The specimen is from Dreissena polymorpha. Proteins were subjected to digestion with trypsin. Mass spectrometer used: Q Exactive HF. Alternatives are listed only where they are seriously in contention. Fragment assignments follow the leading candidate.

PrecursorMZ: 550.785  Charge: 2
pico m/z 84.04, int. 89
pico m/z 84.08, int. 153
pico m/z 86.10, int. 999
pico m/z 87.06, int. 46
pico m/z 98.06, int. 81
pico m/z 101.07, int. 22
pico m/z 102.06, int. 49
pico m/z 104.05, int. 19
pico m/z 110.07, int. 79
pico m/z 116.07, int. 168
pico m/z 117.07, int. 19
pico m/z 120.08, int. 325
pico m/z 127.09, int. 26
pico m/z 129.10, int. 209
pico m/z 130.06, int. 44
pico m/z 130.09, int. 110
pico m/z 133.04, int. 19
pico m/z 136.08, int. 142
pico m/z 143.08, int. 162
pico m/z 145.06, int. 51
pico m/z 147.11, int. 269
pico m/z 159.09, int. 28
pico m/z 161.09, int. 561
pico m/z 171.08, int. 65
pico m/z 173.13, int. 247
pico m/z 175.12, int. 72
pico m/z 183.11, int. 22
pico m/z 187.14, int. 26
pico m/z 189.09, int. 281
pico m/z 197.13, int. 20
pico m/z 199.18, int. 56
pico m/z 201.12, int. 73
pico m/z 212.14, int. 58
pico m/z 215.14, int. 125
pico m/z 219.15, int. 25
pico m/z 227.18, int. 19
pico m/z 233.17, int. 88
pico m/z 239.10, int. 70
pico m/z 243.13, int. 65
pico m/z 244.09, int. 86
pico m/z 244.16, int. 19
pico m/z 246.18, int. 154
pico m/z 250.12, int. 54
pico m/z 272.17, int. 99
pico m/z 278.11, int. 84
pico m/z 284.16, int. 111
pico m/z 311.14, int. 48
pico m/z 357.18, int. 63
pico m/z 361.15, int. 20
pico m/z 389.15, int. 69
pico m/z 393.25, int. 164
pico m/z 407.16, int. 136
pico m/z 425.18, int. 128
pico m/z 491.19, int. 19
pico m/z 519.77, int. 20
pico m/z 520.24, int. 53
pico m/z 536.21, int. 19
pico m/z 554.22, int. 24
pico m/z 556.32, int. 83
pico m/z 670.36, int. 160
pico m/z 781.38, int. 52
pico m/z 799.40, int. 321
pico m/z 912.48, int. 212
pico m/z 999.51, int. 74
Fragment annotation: y1 at 147.11, y2 at 246.18, y3 at 393.25, y4 at 556.32, y5 at 670.36, y6 at 799.40, y7 at 912.48, y8 at 999.51, b2 at 189.09, y1-H2O at 129.10, y1-NH3 at 130.09, y6-H2O at 781.38, b2-H2O at 171.08, b3-H2O at 284.16, a2 at 161.09, internal SL-CO at 173.13, internal SL-H2O at 183.11, internal SL at 201.12, internal LE-CO at 215.14, internal LE at 243.13, internal EN at 244.09, internal NY-CO at 250.12, internal NY at 278.11, internal YF at 311.14, internal LEN at 357.18, internal ENY-H2O at 389.15, internal ENY at 407.16, internal NYF at 425.18, internal ENYF at 554.22, Imm-E-H2O at 84.04, Imm-K-NH3 at 84.08, Imm-L/I at 86.10, Imm-N at 87.06, Imm-E at 102.06, Imm-F at 120.08, Imm-Y at 136.08
ID: TSLENYFVK
Chance of being right: 99%
Lower-ranked matches: none in contention
Formula: C51H77N11O16; Theoretical neutral mass: 1099.5550 Da; Protein's organism: Dreissena polymorpha; Neutral mass: 1099.555 Da; Residues the ladder does not order: none